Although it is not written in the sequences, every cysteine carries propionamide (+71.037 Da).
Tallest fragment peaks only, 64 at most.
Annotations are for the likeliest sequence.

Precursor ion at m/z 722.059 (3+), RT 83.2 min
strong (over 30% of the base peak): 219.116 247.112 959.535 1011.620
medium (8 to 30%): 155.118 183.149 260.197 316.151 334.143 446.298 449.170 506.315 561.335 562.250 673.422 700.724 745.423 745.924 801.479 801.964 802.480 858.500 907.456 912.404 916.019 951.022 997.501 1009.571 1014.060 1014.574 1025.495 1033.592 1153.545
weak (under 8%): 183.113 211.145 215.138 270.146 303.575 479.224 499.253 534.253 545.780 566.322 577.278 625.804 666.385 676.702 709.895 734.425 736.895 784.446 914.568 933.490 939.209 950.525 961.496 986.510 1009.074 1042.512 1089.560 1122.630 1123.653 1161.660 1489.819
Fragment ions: -
Interpretation: unidentified
Neutral mass: 2163.155 Da

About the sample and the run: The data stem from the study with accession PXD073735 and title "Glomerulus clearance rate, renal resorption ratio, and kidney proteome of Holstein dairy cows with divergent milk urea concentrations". Sample source (organism): Bos taurus. Experimental condition: strain: German Holstein; material: kidney cortex and medulla; medium: total mixed ration, 15% crude protein. Protease used: trypsin. The mass spectrometer used for acquisition was Q Exactive HF.